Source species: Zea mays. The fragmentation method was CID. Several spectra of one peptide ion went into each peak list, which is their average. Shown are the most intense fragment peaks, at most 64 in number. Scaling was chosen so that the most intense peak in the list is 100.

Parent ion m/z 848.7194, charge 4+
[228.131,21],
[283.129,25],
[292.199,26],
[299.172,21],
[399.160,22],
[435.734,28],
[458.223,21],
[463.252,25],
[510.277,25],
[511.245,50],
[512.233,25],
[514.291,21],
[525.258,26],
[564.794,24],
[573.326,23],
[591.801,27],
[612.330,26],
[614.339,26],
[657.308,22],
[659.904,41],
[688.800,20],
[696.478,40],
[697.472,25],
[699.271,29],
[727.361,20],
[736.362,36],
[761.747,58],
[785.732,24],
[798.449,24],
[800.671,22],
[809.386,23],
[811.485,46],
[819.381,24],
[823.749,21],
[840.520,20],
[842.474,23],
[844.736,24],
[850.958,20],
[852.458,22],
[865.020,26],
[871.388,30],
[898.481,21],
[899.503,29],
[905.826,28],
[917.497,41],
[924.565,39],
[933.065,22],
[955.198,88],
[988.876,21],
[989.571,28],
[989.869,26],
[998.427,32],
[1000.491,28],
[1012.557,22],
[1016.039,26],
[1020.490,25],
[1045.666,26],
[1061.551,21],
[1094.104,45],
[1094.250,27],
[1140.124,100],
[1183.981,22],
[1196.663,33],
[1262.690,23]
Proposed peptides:
- LDQATLGAVMIPAFGHGGEHAPALLLDVPLVLR (confidence 0.90)
Mods: none
Chemical formula: C155H251N41O42S
Residues the ladder does not order: L1-Q3, A8-M10, P12-A21, P22-L24, V28-R33
Ions assigned:
[228.131,21] [internal GAV],
[283.129,25] [?],
[292.199,26] [?],
[299.172,21] [?],
[399.160,22] [?],
[435.734,28] [?],
[458.223,21] [?],
[463.252,25] [?],
[510.277,25] [?],
[511.245,50] [b5-H2O+],
[512.233,25] [b5-NH3+],
[514.291,21] [?],
[525.258,26] [?],
[564.794,24] [?],
[573.326,23] [?],
[591.801,27] [?],
[612.330,26] [?],
[614.339,26] [?],
[657.308,22] [?],
[659.904,41] [y12++],
[688.800,20] [?],
[696.478,40] [y6+],
[697.472,25] [y6+ M+1],
[699.271,29] [?],
[727.361,20] [?],
[736.362,36] [?],
[761.747,58] [?],
[785.732,24] [b24+++],
[798.449,24] [?],
[800.671,22] [?],
[809.386,23] [?],
[811.485,46] [y7+],
[819.381,24] [?],
[823.749,21] [?],
[840.520,20] [?],
[842.474,23] [?],
[844.736,24] [?],
[850.958,20] [?],
[852.458,22] [b9-NH3+],
[865.020,26] [?],
[871.388,30] [?],
[898.481,21] [y26+++],
[899.503,29] [?],
[905.826,28] [?],
[917.497,41] [y27+++],
[924.565,39] [y8+],
[933.065,22] [?],
[955.198,88] [y28+++],
[988.876,21] [y29+++],
[989.571,28] [?],
[989.869,26] [?],
[998.427,32] [?],
[1000.491,28] [b10+],
[1012.557,22] [y30+++],
[1016.039,26] [?],
[1020.490,25] [?],
[1045.666,26] [?],
[1061.551,21] [?],
[1094.104,45] [?],
[1094.250,27] [?],
[1140.124,100] [y22++],
[1183.981,22] [?],
[1196.663,33] [y23++],
[1262.690,23] [?]